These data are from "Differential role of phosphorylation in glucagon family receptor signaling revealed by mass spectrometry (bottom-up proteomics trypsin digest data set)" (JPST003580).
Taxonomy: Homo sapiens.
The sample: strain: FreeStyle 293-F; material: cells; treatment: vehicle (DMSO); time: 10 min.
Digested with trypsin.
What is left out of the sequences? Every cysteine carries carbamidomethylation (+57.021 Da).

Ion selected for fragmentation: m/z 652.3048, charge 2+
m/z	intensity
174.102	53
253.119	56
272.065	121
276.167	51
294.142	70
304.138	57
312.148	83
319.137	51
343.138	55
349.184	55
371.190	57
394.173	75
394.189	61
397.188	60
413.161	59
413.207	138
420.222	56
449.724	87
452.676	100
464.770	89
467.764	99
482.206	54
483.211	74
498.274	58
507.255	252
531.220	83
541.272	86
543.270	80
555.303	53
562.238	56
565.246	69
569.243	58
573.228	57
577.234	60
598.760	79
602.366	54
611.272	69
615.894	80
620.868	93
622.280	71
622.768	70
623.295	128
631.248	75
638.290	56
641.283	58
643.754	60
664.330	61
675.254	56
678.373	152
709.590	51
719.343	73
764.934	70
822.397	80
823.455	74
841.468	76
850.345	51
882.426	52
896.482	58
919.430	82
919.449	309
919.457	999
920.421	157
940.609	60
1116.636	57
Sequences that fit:
1. [-17.0265]-QCLPSLDLSCK (secure, 99%)
Mods: cyclisation to pyroglutamate on the N-terminus
Chemical formula: C54H90N14O19S2
Monoisotopic mass: 1302.5948 Da
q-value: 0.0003
Taxon: Homo sapiens
Matched peaks:
272.065  b2
394.173  y3
482.206  b4
507.255  y4
569.243  b5
622.280  y5
822.397  y7
919.457  y8